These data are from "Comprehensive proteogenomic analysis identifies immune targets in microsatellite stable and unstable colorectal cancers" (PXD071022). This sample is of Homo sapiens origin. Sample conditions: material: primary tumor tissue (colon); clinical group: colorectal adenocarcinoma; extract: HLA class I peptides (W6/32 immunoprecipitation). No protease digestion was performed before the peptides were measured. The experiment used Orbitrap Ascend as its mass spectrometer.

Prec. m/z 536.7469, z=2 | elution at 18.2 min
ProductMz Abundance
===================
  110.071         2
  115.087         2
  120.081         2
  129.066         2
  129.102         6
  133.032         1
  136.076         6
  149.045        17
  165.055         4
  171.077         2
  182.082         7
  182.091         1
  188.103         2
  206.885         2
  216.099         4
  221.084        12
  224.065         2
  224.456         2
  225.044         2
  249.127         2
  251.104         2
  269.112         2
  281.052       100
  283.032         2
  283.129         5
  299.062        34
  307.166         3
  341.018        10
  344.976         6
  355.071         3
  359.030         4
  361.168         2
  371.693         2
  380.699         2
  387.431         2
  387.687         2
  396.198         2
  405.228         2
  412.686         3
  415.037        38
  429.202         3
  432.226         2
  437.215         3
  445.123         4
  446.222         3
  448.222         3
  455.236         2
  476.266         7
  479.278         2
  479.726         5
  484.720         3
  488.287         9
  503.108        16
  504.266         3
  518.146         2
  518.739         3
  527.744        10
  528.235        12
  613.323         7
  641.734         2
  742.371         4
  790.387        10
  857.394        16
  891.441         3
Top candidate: NTDEHARVM
Estimated confidence: 99%
Formula: C42H69N15O16S
Calculated monoisotopic mass: 1071.4767 Da
Matched intensity: 18%
Backbone bonds with an ion: 7 of 8
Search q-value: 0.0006
Measured neutral mass: 1071.479 Da
Annotated peaks: 857.394 y7 | 528.235 precursor-NH3 2+ | 527.744 precursor-H2O 2+ | 476.266 y4 | 613.323 y5 | 479.726 y8 2+ | 742.371 y6 | 216.099 b2 | 412.686 b7 2+ | 307.166 y5 2+ | 429.202 y7 2+ | 188.103 a2 | 110.071 immonium H | 405.228 y3 | 249.127 y2